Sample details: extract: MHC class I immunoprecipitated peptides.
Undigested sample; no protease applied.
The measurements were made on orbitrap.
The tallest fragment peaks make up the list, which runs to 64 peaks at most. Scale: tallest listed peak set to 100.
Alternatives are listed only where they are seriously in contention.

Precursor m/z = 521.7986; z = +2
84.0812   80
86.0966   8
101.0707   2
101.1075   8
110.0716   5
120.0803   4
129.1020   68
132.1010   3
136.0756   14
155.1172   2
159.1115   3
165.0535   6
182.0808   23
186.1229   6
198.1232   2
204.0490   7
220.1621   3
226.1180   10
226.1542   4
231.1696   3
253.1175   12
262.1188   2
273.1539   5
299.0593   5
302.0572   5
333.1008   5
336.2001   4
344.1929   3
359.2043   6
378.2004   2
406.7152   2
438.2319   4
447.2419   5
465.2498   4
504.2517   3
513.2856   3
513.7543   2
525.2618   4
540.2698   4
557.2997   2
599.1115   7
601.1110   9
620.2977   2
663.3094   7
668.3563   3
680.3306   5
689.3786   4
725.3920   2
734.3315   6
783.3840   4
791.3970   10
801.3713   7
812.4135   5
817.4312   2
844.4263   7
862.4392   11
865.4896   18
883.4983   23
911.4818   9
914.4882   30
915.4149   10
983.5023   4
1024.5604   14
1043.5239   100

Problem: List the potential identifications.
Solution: KPQEGKGSVL, probability 99%

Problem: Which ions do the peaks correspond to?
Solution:
- 84.08: Imm-K-NH3
- 86.10: Imm-L/I
- 101.07: Imm-Q
- 101.11: a1
- 132.10: y1
- 226.15: b2
- 231.17: y2
- 336.20: b3-H2O
- 406.72: b8²⁺
- 447.24: b9-H2O²⁺
- 465.25: b4-H2O
- 513.29: precursor-NH3²⁺
- 540.27: b5
- 668.36: b6
- 689.38: y7
- 725.39: b7
- 812.41: b8
- 817.43: y8
- 883.50: a9
- 911.48: b9
- 914.49: y9
Likely interfering peptide: KNFESGKAY, 2+, precursor 522.26. Ions: y1 182.08, y2 253.12, y4 438.23, y5 525.26, b6 663.31, b7 791.40, y7 801.37, b8 862.44, y8 915.41